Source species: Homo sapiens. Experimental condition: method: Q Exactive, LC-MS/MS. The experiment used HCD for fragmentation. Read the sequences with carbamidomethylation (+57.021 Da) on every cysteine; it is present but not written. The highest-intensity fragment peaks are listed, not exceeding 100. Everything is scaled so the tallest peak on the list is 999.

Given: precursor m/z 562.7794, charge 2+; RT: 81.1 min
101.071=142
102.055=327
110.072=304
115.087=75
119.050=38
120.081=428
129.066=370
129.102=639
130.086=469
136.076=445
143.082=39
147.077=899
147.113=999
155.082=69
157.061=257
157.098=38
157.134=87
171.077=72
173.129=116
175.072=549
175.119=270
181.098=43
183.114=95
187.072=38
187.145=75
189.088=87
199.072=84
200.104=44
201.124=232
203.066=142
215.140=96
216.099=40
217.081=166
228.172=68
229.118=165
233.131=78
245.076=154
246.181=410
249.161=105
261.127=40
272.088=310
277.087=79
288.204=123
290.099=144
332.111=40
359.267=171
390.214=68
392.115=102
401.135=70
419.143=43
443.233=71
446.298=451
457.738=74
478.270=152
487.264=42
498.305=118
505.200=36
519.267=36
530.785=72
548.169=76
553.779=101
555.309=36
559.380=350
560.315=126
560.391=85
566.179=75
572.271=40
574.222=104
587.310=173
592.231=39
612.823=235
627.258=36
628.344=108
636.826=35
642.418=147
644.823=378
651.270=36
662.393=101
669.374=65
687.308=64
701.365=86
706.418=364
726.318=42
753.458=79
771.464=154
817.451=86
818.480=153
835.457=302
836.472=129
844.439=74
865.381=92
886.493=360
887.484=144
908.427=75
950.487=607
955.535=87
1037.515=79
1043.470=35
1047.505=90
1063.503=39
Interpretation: SSDEM(ox)LSLVK
Confidence in the match: very high, 99%
Competing matches: none close
Mods: oxidation on M5
Molecular formula: C46H81N11O19S
Calculated monoisotopic mass: 1123.5431 Da
Matched intensity: 60%
From protein: Cytochrome P450 1A2 (CYP1A2, P05177)
Species: Homo sapiens
Observed mass: 1123.544 Da
Order taken from the database: none
Ions assigned:
y1: 147.113
y2: 246.181
y3: 359.267
y4: 446.298
y5: 559.380
y6: 706.418
y7: 835.457
y8: 950.487
y9: 1037.515
y9 2+: 519.267
b2: 175.072
b3: 290.099
b4: 419.143
b5: 566.179
y1-H2O: 129.102
y1-NH3: 130.086
y2-H2O: 228.172
y6-CH4SO: 642.418
y7-CH4SO: 771.464
y7-H2O: 817.451
y8-CH4SO: 886.493
y9-CH4SO 2+: 487.264
b2-H2O: 157.061
b3-H2O: 272.088
b4-H2O: 401.135
b5-H2O: 548.169
a2: 147.077
parent-CH4SO 2+: 530.785
parent-H2O 2+: 553.779
LS-CO internal: 173.129
LS-H2O internal: 183.114
LS internal: 201.124
SD internal: 203.066
DE-CO internal: 217.081
M(ox)L-CO internal: 233.131
DE internal: 245.076
M(ox)L internal: 261.127
EM(ox) internal: 277.087
SDE internal: 332.111
DEM(ox) internal: 392.115
DEM(ox)L internal: 505.200
immonium E: 102.055